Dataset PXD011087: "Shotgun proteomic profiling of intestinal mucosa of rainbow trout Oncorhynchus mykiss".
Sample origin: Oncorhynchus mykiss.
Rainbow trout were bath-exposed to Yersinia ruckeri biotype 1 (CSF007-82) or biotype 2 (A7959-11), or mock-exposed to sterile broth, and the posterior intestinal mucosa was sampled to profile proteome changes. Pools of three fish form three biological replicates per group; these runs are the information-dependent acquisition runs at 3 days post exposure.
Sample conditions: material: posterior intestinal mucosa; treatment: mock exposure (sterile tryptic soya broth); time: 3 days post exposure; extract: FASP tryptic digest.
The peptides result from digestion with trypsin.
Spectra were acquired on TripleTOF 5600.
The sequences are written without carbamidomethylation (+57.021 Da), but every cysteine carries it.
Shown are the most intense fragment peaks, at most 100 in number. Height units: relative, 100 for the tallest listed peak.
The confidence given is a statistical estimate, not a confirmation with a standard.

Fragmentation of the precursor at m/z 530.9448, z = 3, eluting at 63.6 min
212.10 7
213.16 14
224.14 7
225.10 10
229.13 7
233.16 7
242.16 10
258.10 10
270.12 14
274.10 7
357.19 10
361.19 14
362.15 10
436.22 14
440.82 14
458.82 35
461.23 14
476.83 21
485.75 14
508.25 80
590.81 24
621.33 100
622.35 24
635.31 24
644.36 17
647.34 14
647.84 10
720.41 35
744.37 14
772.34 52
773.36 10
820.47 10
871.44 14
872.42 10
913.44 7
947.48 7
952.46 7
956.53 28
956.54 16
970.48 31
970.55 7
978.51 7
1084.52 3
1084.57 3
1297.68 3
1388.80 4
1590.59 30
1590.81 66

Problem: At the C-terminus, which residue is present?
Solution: Residue: arginine (R).

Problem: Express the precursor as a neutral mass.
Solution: 1589.813 Da, calculated as (m/z − 1.00728) × 3.

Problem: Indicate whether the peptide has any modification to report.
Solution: Yes: cyclisation to pyroglutamate on the N-terminus.

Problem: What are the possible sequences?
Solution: (pyro)-QWISHHVVIFGER 0.99

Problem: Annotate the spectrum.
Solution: 508.25 = y4 | 621.33 = y5 +I | 720.41 = y6 +V | 956.53 = y8 +HV | 590.81 = y10^2 +SH | 772.34 = b6 | 436.22 = b7^2 +V | 970.48 = b8 +V | 485.75 = b8^2 | 952.46 = b8-H2O | 270.12 = a2 | 1590.81 = p | 213.16 = internal VI | 225.10 = internal SH

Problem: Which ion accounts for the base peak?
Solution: You are looking at y5 at m/z 621.33, which corresponds to the last 5 residues (IFGER), charge 1+.

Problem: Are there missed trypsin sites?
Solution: No site was missed.

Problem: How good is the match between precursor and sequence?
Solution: Theory gives m/z 530.9440; the error is then +1.4 ppm.